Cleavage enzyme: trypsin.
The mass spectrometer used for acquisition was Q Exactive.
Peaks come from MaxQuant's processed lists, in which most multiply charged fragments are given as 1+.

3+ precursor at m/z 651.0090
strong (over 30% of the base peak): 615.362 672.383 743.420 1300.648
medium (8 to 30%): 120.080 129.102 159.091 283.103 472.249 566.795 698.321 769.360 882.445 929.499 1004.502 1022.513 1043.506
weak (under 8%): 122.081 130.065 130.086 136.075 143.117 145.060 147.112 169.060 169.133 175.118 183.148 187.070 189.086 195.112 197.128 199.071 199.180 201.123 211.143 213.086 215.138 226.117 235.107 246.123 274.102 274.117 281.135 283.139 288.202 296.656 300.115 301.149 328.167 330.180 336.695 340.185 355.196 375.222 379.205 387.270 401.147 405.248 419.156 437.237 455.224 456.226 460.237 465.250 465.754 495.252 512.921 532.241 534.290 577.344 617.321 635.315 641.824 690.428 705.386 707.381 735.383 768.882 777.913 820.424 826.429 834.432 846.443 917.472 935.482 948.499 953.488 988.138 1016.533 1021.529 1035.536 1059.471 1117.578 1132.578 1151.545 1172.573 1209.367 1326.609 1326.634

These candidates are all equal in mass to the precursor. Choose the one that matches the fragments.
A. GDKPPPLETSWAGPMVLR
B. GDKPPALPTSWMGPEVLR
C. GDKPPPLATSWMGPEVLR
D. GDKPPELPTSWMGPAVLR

A, peptide GDKPPPLETSWAGPMVLR. Number of matched b and y ions: 18 for A, 5 for B, 7 for C and 13 for D.

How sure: very high, 99%
Fragment ions: 672.383 y_6+, 743.420 y_7+, 615.362 y_5+, 929.499 y_8+, 159.091 imm(W), 1022.513 b_10+, 1004.502 b_10-H2O+, 534.290 int(PPPLE), 1016.533 y_9+, 834.432 b_8+, 175.118 y_1+, 705.386 b_7+, 226.117 int(AGP), 283.139 b_3-H2O+, 405.248 int(PPPL), 211.143 int(PL), 288.202 y_2+, 1117.578 y_10+, 183.148 int(PL-CO), 935.482 b_9+, 387.270 y_3+, 340.185 int(PLE), 495.252 b_5+, 145.060 a_2+, 437.237 int(PPLE), 296.656 b_6++, 328.167 int(PMV), 274.117 int(SW), 301.149 b_3+, 336.695 y_6++, 246.123 int(SW-CO), 465.754 y_8++ isotope, 189.086 int(TS), 465.250 y_8++, 195.112 int(PP), 917.472 b_9-H2O+